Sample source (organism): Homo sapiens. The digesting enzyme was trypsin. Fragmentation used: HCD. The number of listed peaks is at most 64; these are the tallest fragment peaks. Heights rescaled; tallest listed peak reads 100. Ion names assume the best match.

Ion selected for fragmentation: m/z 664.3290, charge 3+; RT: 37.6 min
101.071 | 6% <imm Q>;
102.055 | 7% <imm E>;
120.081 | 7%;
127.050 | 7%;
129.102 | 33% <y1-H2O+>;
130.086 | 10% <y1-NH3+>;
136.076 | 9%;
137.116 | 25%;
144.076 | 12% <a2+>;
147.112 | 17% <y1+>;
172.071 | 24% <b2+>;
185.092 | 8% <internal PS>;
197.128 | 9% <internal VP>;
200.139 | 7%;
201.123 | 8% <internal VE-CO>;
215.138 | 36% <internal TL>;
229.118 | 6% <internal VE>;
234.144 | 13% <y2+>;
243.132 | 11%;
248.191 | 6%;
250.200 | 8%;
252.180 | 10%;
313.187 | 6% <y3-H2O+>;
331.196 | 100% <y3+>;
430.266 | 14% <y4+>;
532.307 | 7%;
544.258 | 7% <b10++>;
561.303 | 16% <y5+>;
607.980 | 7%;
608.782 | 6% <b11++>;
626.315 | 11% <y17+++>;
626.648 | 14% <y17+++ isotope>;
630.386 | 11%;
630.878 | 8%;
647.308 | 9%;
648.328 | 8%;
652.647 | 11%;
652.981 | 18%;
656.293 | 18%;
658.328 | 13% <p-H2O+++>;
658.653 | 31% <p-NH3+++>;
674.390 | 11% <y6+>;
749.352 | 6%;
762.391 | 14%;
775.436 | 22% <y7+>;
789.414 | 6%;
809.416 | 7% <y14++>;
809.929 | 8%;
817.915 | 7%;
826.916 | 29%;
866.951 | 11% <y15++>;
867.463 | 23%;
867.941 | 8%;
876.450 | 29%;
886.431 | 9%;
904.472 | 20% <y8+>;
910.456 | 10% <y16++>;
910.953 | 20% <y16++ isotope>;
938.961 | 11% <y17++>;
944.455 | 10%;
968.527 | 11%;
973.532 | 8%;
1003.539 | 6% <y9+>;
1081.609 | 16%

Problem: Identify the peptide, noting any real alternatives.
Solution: NGSDDQDKKVETLMVPSK
Probability correct: 99%
Lower-ranked matches: none close